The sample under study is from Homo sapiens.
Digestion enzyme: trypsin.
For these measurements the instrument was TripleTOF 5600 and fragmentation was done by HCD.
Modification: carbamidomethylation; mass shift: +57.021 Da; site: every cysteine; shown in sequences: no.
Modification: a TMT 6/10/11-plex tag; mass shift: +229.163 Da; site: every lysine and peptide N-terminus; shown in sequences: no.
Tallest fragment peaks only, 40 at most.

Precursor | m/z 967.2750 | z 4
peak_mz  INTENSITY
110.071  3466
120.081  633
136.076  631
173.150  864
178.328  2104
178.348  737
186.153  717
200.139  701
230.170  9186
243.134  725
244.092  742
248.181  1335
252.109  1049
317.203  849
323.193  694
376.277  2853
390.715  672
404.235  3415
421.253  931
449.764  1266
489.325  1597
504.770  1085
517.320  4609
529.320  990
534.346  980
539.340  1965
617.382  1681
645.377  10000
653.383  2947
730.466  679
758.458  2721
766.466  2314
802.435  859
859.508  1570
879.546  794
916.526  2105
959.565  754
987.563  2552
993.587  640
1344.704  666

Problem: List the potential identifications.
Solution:
  SSIQITGALEDQMNQLKQYEHNIINYK: 0.99

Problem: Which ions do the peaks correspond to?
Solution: 110.07 immonium H, 136.08 immonium Y, 230.17 intact tag, 243.13 LE internal, 244.09 DQ internal, 252.11 HN internal, 317.20 b1, 376.28 y1, 404.24 b2, 489.33 a3, 517.32 b3, 539.34 y2, 617.38 a4, 645.38 b4, 653.38 y3, 730.47 a5, 758.46 b5, 766.47 y4, 859.51 b6, 879.55 y5, 916.53 b7, 987.56 b8, 993.59 y6, 1344.70 b11

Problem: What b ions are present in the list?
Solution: b1, b2, b3, b4, b5, b6, b7, b8 and b11.

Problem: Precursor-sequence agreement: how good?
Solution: Since the calculated m/z is 967.2736, the error works out to +1.5 ppm.